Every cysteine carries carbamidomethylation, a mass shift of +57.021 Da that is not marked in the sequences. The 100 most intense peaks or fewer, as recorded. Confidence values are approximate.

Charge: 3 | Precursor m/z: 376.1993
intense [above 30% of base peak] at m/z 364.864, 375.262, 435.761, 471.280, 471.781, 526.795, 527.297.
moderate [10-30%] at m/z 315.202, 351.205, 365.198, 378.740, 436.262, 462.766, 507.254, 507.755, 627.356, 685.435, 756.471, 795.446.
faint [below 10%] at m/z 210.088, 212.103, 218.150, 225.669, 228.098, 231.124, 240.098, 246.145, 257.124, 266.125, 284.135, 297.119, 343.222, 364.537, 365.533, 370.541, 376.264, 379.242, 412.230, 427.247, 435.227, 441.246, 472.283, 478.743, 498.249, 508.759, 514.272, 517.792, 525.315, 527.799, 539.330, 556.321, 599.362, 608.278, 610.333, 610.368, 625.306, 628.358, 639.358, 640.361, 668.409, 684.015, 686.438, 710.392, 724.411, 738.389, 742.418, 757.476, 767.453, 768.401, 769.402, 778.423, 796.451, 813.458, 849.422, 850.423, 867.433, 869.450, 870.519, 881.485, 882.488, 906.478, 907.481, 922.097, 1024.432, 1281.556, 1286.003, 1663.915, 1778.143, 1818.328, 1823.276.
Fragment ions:
266.125: y2-H2O
284.135: y2
412.230: y3
435.227: y7^2
478.743: y8^2
498.249: y9-H2O^2
507.254: y9^2
507.755: y9^2 isotope
525.315: y4
639.358: y5
640.361: y5 isotope
768.401: y6
769.402: y6 isotope
869.450: y7
Best hit: IGSTENLKHQ
Confidence: 90%
Alternative assignments: none in contention
Calculated mass: 1125.5778 Da | Cleavages seen: 8 of 9 | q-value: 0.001 | Protein: Microtubule-associated protein tau (MAPT, P10636) | Residues: 577-586 | Observed mass: 1125.576 Da | Peptide ends: one end was not made by the enzyme | Residues the ladder does not order: H9-Q10

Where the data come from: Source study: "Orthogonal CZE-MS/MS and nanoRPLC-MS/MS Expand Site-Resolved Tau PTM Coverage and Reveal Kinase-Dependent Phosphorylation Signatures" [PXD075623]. The sample under study is from Homo sapiens. Recorded for this sample: material: recombinant tau protein; treatment: GSK3β in vitro phosphorylation; tau isoform: 2N4R. Proteins were proteolysed with trypsin. Setup: Orbitrap Exploris 480, HCD.